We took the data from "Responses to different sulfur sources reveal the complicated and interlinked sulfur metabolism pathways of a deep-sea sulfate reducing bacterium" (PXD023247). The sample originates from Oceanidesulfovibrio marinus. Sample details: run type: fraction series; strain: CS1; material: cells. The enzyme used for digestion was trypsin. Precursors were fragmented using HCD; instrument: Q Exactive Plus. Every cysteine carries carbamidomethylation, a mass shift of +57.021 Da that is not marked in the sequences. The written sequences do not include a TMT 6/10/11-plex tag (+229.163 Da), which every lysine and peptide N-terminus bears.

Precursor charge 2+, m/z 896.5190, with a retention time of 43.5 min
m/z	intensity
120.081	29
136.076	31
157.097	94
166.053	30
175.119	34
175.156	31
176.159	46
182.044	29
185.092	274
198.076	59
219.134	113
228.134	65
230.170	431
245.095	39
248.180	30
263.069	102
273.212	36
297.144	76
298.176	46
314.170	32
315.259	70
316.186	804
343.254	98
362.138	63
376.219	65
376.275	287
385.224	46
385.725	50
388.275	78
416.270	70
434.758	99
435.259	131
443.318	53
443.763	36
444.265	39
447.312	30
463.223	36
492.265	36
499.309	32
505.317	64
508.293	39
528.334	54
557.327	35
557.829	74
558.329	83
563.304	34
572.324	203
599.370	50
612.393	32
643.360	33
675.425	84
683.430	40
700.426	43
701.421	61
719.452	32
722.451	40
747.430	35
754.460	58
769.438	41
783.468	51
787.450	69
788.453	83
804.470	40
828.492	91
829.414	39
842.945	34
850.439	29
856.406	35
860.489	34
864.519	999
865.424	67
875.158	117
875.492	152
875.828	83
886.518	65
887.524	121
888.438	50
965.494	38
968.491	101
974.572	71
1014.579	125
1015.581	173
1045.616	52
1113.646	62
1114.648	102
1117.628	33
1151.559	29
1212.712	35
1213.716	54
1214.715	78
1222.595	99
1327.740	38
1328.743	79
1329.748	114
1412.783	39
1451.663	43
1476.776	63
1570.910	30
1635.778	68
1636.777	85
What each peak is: 230.170 -> whole tag; 376.275 -> y(1); 388.275 -> a(2); 416.270 -> b(2); 499.309 -> b(3)-CH4SO; 505.317 -> y(2); 563.304 -> b(3); 612.393 -> b(4)-CH4SO; 675.425 -> y(4); 683.430 -> b(5)-CH4SO; 747.430 -> b(5); 787.450 -> y(5)-NH3; 804.470 -> y(5); 864.519 -> precursor-CH4SO 2+; 875.492 -> b(7); 887.524 -> precursor-H2O 2+; 974.572 -> y(7); 1045.616 -> y(8); 1117.628 -> b(9); 1212.712 -> y(10)-NH3
Top hit: SVM(+15.99)LAAGLEGIEK
P(correct): 85%
Formula: C73[13C]8H140N16[15N]2O24S
Mass error: +0.9 ppm
Intensity explained: 32%
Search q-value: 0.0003
Measured neutral mass: 1791.023 Da
Residues whose order the peaks leave open: S1-V2, L4-A5, G10-I11